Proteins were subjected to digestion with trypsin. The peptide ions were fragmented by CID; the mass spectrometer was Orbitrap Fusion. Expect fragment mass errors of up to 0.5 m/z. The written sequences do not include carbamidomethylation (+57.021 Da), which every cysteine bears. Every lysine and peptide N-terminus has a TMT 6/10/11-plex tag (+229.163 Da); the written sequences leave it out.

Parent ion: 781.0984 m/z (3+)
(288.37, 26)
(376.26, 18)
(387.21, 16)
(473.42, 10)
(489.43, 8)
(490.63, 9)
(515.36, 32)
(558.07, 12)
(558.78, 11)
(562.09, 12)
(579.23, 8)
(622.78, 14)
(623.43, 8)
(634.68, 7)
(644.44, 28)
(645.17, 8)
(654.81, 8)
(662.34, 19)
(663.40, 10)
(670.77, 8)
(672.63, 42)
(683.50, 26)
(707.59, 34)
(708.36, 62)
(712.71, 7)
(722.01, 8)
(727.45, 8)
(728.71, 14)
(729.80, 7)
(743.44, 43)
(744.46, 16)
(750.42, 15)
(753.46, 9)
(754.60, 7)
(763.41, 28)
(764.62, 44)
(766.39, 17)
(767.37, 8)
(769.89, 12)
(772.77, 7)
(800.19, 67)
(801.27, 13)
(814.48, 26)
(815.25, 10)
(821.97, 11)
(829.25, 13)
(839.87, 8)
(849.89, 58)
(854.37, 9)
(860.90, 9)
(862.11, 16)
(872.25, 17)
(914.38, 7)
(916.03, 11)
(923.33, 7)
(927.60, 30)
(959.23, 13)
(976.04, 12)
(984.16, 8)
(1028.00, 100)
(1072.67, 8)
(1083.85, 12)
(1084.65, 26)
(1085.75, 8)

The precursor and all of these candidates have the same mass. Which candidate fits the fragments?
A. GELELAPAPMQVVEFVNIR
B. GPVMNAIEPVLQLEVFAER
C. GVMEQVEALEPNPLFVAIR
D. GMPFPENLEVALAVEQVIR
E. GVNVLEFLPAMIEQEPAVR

D, peptide GMPFPENLEVALAVEQVIR.

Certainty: near certain
Identified fragments: {"288.37": "y2", "387.21": "y3", "644.44": "y5", "743.44": "y6", "814.48": "y7", "927.60": "y8", "670.77": "y12^2", "727.45": "y13^2", "662.34": "b4", "622.78": "b9^2", "672.63": "b10^2", "708.36": "b11^2", "764.62": "b12^2", "800.19": "b13^2", "849.89": "b14^2", "515.36": "y4 or b3", "1028.00": "y18^2 or b17^2", "663.40": "b4+i", "744.46": "y6+i"}